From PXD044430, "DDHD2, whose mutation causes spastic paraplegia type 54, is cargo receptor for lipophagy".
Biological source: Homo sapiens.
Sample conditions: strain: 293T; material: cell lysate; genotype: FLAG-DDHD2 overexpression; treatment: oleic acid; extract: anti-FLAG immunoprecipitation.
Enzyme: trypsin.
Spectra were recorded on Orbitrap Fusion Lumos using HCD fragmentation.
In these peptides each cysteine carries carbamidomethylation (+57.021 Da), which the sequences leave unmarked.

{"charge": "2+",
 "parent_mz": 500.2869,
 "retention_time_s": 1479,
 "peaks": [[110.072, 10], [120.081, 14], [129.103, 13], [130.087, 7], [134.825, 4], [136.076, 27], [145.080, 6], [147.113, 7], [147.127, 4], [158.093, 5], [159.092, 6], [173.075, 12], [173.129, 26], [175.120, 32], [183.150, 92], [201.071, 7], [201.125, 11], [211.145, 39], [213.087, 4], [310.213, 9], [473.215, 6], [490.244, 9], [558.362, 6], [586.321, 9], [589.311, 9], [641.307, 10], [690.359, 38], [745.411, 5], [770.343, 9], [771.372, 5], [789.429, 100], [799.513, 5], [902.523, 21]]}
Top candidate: PIVTVWER
Confidence: 0.99
Modifications: none | Bond coverage: 5 of 7 | Protein match: Regulation of nuclear pre-mRNA domain-containing protein 1A (RPRD1A, Q96P16) | Protein's organism: Homo sapiens | Observed mass: 998.559 Da | Order not shown by the fragments: P1-I2, W6-E7
Interpreted peaks: 175.120 [y1]; 490.244 [y3]; 589.311 [y4]; 690.359 [y5]; 789.429 [y6]; 211.145 [b2]; 310.213 [b3]; 158.093 [y1-NH3]; 473.215 [y3-NH3]; 183.150 [a2]; 173.129 [internal VT-CO]; 201.125 [internal VT]; 159.092 [immonium W]